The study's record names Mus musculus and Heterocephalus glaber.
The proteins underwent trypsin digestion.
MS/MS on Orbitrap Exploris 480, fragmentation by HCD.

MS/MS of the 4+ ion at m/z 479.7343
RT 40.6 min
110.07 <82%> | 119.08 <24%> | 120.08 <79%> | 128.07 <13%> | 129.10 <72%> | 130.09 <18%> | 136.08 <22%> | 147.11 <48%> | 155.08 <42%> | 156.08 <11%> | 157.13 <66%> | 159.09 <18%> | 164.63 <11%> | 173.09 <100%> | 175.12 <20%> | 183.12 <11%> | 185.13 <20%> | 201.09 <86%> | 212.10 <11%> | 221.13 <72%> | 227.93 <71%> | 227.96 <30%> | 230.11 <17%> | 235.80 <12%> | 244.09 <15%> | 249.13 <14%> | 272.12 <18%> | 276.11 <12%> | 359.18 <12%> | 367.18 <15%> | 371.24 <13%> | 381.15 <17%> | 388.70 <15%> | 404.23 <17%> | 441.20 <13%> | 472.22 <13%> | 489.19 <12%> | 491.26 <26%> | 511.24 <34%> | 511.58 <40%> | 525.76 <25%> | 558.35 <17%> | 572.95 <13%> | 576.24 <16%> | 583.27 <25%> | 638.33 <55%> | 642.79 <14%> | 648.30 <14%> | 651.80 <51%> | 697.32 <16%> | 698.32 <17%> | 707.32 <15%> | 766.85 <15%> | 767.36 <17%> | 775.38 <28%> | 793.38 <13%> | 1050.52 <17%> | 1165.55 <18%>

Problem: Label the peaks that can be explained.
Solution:
| m/z | ion |
|---|---|
| 147.11 | y(1) +K |
| 404.23 | y(3) +WA |
| 491.26 | y(4) +S |
| 638.33 | y(5) +F |
| 775.38 | y(6) +H |
| 1050.52 | y(9) +GAF |
| 525.76 | y(9) 2+ |
| 1165.55 | y(10) +N[+0.9840] |
| 583.27 | y(10) 2+ |
| 651.80 | y(11) 2+ +H |
| 511.24 | y(13) 3+ +TQ |
| 201.09 | b(2) +AE |
| 272.12 | b(3) +A |
| 129.10 | y(1)-H2O |
| 130.09 | y(1)-NH3 |
| 642.79 | y(11)-H2O 2+ |
| 707.32 | y(12)-NH3 2+ |
| 173.09 | a(2) |
| 157.13 | AI-CO internal |
| 185.13 | AI internal |
| 212.10 | TQ-H2O internal |
| 230.11 | TQ internal |
| 244.09 | N[+0.9840]GA internal |
| 367.18 | TQH internal |
| 381.15 | QHN[+0.9840] internal |
| 110.07 | imm. H |
| 120.08 | imm. F |
| 159.09 | imm. W |
| 511.58 | y(13) 3+ iso1 |

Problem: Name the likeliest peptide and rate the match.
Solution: AEAITQHN[+0.9840]GAFHFSWAK
Estimated confidence: very high, 99%

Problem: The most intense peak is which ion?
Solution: m/z 173.09 is labelled a(2), which refers to the first 2 residues (AE), charge 1+, minus CO.